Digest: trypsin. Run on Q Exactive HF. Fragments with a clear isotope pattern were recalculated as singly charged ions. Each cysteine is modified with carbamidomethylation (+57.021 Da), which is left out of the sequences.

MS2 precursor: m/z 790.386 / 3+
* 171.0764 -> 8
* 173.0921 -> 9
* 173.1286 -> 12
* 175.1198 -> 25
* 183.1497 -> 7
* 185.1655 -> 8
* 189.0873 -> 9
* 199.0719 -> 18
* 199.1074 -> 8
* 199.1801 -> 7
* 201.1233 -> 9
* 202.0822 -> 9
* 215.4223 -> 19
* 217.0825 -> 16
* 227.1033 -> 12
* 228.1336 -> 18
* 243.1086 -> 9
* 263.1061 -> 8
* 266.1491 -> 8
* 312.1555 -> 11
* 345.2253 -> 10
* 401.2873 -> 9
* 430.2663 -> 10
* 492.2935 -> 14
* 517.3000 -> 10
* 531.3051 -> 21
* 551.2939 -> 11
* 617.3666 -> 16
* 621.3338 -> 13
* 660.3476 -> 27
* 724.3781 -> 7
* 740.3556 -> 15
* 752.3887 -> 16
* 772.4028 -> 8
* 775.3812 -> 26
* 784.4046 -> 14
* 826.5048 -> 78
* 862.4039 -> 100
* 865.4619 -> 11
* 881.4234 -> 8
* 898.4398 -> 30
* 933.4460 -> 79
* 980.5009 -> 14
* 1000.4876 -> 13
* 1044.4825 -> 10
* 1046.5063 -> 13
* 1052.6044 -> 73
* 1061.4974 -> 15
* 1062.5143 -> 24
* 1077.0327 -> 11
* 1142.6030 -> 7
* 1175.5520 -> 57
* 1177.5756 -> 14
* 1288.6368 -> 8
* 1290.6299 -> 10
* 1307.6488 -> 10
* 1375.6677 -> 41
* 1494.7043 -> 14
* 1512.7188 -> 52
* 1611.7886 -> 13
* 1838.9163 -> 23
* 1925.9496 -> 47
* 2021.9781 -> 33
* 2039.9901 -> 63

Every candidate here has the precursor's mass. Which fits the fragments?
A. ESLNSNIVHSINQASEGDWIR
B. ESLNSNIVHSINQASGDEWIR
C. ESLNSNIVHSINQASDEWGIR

ESLNSNIVHSINQASDEWGIR, option C. b and y ions with a match: 15 for A, 15 for B and 18 for C.

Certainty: confident, 99%
Peak labels:
* 173.13 = int SL-CO
* 175.12 = y1
* 189.09 = a2
* 199.07 = b2-H2O
* 201.12 = int SL
* 202.08 = int NS
* 217.08 = b2
* 228.13 = int LN
* 243.11 = int NQ
* 312.16 = b3-H2O
* 345.23 = y3
* 531.31 = y4
* 660.35 = y5
* 740.36 = b7-H2O
* 775.38 = y6
* 862.40 = y7
* 933.45 = y8
* 1044.48 = y9-NH3
* 1061.50 = y9
* 1077.03 = y19²⁺
* 1175.55 = y10
* 1177.58 = b11-NH3
* 1288.64 = y11
* 1290.63 = b12-H2O
* 1375.67 = y12
* 1494.70 = y13-H2O
* 1512.72 = y13
* 1611.79 = y14
* 1838.92 = y16
* 1925.95 = y17
* 2021.98 = y18-H2O
* 2039.99 = y18